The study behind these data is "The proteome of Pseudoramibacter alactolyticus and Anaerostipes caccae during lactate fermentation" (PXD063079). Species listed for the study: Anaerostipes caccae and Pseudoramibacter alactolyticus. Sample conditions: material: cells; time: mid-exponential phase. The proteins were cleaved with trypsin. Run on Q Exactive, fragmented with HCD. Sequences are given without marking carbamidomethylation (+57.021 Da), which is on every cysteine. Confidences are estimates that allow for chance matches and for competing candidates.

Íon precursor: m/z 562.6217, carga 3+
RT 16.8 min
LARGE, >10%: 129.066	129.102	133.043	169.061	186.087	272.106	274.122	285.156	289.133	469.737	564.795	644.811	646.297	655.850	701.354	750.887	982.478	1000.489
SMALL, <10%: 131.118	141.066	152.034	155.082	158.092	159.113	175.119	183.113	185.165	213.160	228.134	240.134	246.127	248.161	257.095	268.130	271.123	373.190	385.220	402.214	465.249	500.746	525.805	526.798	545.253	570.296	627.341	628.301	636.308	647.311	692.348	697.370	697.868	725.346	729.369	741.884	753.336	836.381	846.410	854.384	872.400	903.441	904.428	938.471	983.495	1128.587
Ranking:
#1 GQVLCKPGSITCHTK, probability 99%
PTMs: only the fixed ones
Mass error: +2.6 ppm
Matched intensity: 71%
Bonds covered: 11 of 14
Source protein: Elongation factor Tu (tuf, B0MHF0)
Position in protein: 293-307
Taxon: Anaerostipes caccae
Precursor neutral mass: 1684.843 Da
Residues the ladder does not order: G1-Q2, S9-I10, T14-K15
Ions assigned: 248.161 y(2)+; 385.220 y(3)+; 545.253 y(4)+; 646.297 y(5)+; 846.410 y(7)+; 903.441 y(8)+; 1000.489 y(9)+; 500.746 y(9)++; 1128.587 y(10)+; 564.795 y(10)++; 644.811 y(11)++; 701.354 y(12)++; 750.887 y(13)++; 186.087 b(2)+; 285.156 b(3)+; 129.102 y(1)-H2O+; 982.478 y(9)-H2O+; 692.348 y(12)-H2O++; 741.884 y(13)-H2O++; 169.061 b(2)-NH3+; 268.130 b(3)-NH3+; 158.092 a(2)+; 155.082 int. PG; 185.165 int. VL-CO; 213.160 int. VL; 228.134 int. QV; 246.127 int. LC-CO; 274.122 int. LC; 289.133 int. CK; 373.190 int. VLC; 402.214 int. LCK; 133.043 imm(C(cam))